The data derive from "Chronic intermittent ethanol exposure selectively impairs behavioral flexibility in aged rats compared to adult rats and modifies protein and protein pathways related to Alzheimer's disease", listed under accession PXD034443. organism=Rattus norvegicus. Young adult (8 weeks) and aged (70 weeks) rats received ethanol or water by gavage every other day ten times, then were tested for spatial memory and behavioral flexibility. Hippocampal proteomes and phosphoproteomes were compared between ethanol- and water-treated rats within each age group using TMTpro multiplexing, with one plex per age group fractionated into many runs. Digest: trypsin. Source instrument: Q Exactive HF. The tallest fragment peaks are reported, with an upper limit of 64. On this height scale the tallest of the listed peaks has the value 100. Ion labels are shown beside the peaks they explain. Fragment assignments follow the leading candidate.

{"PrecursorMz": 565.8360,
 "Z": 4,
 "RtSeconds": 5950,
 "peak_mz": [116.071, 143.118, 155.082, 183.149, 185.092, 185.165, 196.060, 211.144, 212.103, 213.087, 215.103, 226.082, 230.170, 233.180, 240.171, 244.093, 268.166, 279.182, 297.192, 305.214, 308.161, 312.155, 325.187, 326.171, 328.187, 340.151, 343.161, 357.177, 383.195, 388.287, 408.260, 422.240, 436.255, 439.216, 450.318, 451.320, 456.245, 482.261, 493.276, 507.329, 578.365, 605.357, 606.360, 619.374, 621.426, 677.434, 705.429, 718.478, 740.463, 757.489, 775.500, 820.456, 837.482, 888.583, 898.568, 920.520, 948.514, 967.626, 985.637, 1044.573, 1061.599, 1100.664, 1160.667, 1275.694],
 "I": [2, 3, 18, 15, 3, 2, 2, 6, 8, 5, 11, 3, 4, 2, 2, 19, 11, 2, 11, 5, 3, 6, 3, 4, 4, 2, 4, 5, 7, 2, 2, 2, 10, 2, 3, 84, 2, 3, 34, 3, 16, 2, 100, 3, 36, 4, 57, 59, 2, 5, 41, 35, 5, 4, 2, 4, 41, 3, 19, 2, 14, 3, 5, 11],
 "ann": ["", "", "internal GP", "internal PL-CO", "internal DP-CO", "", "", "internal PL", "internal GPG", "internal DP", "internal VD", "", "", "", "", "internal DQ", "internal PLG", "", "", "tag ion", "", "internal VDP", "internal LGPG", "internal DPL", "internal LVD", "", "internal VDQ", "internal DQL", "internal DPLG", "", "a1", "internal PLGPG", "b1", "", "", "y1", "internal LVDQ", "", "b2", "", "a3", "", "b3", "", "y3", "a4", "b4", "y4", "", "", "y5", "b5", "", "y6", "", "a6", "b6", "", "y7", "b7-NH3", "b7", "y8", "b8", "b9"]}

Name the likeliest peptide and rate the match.
[TMTpro]-MGLVDQLVDPLGPGIK[TMTpro] - 99%

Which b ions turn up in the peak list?
b1, b2, b3, b4, b5, b6, b7, b8 and b9.

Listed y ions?
y1, y3, y4, y5, y6, y7 and y8.

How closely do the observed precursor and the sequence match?
theoretical_mz=565.8362; error=-0.4 ppm.